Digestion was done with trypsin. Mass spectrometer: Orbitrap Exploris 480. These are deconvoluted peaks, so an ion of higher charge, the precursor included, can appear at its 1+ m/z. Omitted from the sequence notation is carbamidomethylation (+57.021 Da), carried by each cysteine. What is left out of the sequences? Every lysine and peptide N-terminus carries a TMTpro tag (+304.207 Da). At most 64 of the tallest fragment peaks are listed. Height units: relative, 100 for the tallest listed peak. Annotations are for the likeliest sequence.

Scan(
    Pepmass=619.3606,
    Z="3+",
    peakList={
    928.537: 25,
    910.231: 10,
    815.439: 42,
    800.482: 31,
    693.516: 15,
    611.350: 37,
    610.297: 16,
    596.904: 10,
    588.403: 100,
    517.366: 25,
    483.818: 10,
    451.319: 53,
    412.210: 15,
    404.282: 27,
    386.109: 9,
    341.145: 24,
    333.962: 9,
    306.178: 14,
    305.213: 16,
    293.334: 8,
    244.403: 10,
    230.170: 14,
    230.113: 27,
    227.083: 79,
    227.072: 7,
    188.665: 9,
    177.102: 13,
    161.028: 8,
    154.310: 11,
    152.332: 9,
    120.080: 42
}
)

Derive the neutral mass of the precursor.
With 1.00728 as the proton mass, (m/z − 1.00728) × 3 = 1855.060 Da.

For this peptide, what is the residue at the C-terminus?
Lysine, symbol K.

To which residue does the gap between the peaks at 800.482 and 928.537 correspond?
The residue mass of glutamine (Q) is 128.059, which matches the gap of 128.055.

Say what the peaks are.
y1+ = 451.32, y2+ = 611.35, y2++ = 306.18, y4+ = 815.44, b1+ = 404.28, b2+ = 517.37, b3+ = 588.40, b5+ = 800.48, b6+ = 928.54, int(PDQ) = 341.15, immonium F = 120.08, whole tag = 305.21

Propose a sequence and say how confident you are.
* VIAPDQIGFCK	99%

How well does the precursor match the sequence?
Taking 619.3580 as the calculated m/z, the error equals +4.1 ppm.